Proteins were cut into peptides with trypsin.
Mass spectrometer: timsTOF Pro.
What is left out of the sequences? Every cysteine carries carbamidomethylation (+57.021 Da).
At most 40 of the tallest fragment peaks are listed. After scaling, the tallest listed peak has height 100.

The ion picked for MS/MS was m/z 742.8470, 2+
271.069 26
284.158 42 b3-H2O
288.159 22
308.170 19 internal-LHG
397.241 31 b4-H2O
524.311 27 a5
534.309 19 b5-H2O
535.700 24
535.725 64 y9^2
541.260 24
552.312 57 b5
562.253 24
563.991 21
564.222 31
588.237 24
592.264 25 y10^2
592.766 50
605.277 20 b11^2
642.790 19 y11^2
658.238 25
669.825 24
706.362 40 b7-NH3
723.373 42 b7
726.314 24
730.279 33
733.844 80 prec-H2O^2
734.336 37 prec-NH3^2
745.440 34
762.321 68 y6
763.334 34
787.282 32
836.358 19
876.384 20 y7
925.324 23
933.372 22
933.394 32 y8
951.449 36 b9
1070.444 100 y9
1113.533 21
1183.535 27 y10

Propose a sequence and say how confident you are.
SLTLHGNPMEEEK - 0.99

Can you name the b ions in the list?
b5, b7, b9 and b11.

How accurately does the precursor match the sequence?
That is an error of -12.3 ppm, since the calculated m/z is 742.8561.